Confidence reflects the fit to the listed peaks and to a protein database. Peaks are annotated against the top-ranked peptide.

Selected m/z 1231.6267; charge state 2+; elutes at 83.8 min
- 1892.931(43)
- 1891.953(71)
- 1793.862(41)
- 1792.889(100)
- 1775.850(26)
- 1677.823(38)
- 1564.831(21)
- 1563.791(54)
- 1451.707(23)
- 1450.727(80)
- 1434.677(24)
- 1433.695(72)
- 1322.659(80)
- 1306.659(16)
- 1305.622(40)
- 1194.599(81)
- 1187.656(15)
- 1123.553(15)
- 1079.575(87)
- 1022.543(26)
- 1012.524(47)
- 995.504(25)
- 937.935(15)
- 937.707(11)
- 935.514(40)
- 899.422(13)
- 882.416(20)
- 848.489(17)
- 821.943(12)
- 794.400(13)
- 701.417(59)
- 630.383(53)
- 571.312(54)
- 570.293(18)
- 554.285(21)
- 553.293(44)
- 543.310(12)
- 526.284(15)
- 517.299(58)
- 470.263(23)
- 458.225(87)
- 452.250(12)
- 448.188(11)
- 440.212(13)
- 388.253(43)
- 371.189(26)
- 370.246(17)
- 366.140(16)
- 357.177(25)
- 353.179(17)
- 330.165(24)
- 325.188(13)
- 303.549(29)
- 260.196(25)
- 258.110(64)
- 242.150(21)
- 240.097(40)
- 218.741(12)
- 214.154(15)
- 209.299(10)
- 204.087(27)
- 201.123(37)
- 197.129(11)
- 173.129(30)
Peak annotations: a2 = 173.129, b2 = 201.123, int(QI-28) = 214.154, int(EQ-18) = 240.097, int(QI) = 242.150, int(EQ) = 258.110, y2 = 260.196, b3 = 330.165, int(VEQ) = 357.177, y3-18 = 370.246, y3 = 388.253, b4-18 = 440.212, b4 = 458.225, int(VEQI) = 470.263, y4 = 517.299, a5 = 543.310, b5-18 = 553.293, b5-17 = 554.285, b5 = 571.312, y5 = 630.383, y6 = 701.417, y7 = 848.489, b8-17 = 882.416, y8 = 935.514, b9-17 = 995.504, b9 = 1012.524, y9 = 1022.543, y10 = 1079.575, b10-17 = 1123.553, y11 = 1194.599, y12-17 = 1305.622, y12 = 1322.659, y13-17 = 1433.695, y13 = 1450.727, y14 = 1563.791, y15 = 1677.823, y16-17 = 1775.850, y16 = 1792.889, y17 = 1891.953
Candidate: TVEQIVDNLQQDGSSFALEQLK
Confidence in the match: 99%
Alternatives: none
Mods: none | Explained intensity: 78% | Cleavages seen: 19 of 21 | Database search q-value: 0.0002 | Observed mass: 2461.239 Da

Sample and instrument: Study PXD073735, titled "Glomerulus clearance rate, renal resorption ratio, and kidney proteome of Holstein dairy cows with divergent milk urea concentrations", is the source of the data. This sample is of Bos taurus origin. The sample: strain: German Holstein; material: kidney cortex and medulla; medium: total mixed ration, 15% crude protein. Digestion of the proteins employed trypsin. Which instrument? Q Exactive HF.